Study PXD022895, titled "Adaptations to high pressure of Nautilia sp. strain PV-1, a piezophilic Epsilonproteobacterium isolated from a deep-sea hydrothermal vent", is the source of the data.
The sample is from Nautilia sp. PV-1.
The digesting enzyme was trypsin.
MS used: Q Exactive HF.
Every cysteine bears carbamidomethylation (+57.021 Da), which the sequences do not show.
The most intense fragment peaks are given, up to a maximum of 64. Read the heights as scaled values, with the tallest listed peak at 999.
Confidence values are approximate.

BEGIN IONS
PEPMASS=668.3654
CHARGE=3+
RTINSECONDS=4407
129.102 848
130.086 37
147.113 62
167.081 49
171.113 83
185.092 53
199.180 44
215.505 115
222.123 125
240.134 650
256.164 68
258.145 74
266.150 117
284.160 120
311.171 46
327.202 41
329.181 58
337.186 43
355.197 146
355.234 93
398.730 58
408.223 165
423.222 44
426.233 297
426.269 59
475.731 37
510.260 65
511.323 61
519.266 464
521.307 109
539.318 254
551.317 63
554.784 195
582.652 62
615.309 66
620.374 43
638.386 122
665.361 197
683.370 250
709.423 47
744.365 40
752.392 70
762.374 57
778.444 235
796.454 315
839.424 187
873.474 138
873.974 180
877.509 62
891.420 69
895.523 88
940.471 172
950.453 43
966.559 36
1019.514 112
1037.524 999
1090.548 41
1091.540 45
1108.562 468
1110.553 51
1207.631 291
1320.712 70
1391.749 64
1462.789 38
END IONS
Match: EKPSVAAIVAPTSSNKFEK - 99%
Formula: C89H147N23O29 | Calculated mass: 2002.0735 Da | Mass error: +0.4 ppm | Precursor neutral mass: 2002.074 Da | Order taken from the database: E1-K2, S4-V5, F17-E18
Fragment assignments: 147.113 y1; 423.222 y3; 551.317 y4; 665.361 y5; 752.392 y6; 839.424 y7; 940.471 y8; 1037.524 y9; 519.266 y9^2; 1108.562 y10; 554.784 y10^2; 1207.631 y11; 1320.712 y12; 1391.749 y13; 1462.789 y14; 873.474 y17^2; 582.652 y17^3; 258.145 b2; 355.197 b3; 683.370 b7; 796.454 b8; 398.730 b8^2; 895.523 b9; 966.559 b10; 129.102 y1-18; 130.086 y1-17; 1019.514 y9-18; 510.260 y9-18^2; 1090.548 y10-18; 1091.540 y10-17; 240.134 b2-18; 337.186 b3-18; 778.444 b8-18; 877.509 b9-18; 327.202 a3; 167.081 internal PS-18; 171.113 internal VA; 185.092 internal PS; 256.164 internal AAI; 266.150 internal PSV-18; 284.160 internal PSV; 329.181 internal SVAA; 355.234 internal VAAI; 426.233 internal PSVAA; 539.318 internal PSVAAI; 615.309 internal PTSSNK; 873.974 y17^2+i